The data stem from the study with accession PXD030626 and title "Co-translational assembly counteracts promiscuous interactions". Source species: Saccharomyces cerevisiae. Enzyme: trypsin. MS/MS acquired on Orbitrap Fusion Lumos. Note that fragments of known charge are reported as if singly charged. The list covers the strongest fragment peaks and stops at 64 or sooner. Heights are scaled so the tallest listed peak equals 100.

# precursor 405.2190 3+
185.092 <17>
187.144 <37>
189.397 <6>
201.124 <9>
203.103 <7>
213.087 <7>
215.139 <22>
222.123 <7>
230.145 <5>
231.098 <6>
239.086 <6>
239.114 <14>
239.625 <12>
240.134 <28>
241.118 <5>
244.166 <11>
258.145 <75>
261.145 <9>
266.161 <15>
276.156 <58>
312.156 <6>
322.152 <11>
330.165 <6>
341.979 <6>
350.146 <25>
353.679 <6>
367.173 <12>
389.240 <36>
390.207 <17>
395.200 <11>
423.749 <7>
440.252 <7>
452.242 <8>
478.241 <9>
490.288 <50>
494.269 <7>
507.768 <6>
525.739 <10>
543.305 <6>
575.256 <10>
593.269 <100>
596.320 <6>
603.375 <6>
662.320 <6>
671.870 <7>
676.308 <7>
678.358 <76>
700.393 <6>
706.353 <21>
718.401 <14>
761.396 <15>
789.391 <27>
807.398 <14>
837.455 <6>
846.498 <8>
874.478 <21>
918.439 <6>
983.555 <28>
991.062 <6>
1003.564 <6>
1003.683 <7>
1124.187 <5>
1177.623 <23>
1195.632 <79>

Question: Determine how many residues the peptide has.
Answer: 10 residues.

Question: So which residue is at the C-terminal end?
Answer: Lysine (K)

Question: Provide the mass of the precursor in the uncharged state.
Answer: 1212.635 Da, i.e. (m/z − 1.00728) × 3.

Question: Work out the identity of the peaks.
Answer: 276.156 is y2 +EK, 389.240 is y3 +I, 490.288 is y4 +T, 603.375 is y5 +L, 718.401 is y6 +D, 846.498 is y7 +K, 423.749 is y7^2, 983.555 is y8 +H, 231.098 is b2 +ET, 258.145 is y2-18, 700.393 is y6-18, 213.087 is b2-18, 350.146 is b3-18, 478.241 is b4-18, 239.625 is b4-18^2, 593.269 is b5-18, 706.353 is b6-18, 353.679 is b6-18^2, 807.398 is b7-18, 203.103 is a2, 187.144 is internal LT-28, 215.139 is internal LT, 239.114 is internal TH, 266.161 is internal HK, 312.156 is internal DLT-18, 330.165 is internal DLT

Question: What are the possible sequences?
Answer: ETHKDLTIEK
Estimated confidence: 99%
Runners-up: -

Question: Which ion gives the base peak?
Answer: At m/z 593.269: b5-18, corresponding to the first 5 residues (ETHKD), charge 1+ after loss of water.